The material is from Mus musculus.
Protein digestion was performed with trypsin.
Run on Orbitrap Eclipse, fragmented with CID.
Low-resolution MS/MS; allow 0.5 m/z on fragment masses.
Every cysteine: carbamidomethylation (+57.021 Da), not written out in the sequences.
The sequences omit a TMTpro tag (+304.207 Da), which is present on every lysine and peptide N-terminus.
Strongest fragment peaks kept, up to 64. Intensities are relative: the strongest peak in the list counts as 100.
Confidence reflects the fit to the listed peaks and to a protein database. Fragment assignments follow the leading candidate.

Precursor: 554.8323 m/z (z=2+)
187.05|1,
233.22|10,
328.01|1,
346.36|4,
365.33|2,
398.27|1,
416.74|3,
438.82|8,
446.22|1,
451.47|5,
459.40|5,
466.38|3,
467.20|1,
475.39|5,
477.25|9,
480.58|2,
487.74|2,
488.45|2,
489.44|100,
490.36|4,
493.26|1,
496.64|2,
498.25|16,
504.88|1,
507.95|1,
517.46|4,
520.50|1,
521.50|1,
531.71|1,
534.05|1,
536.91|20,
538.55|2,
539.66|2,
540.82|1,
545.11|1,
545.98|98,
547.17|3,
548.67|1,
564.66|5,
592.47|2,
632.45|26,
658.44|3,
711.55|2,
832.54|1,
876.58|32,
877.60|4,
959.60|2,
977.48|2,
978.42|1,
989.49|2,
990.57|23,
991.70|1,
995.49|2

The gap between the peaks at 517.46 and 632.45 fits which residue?
The gap amounts to 114.99; the matching residue is aspartate (D) at residue mass 115.03.

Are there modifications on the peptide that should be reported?
Nope.

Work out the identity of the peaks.
- a2+, 489.44
- p-H2O++, 545.98
- b5+, 876.58
- b3+, 632.45
- y2+, 233.22
- y4+, 477.25
- y4-H2O+, 459.40
- b2+, 517.46
- b5+ M+1, 877.60
- b6+, 977.48
- y5+, 592.47
- b4-H2O+, 711.55
- b6+ M+1, 978.42

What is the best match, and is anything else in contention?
{"VLDPFTI": 0.90}